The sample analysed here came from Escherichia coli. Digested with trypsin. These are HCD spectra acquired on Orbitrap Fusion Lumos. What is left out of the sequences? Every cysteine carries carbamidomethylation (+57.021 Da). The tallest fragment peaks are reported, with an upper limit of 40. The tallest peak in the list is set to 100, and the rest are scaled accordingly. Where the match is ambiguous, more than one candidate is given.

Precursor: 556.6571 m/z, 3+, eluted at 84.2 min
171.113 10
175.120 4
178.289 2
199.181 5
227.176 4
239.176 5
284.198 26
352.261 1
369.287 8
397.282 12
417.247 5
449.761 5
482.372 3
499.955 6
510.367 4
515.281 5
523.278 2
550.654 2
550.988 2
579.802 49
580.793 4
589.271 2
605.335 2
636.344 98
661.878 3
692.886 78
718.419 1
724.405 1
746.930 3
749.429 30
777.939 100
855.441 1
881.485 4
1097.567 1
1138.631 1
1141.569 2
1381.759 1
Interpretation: unassigned
Precursor neutral mass: 1666.949 Da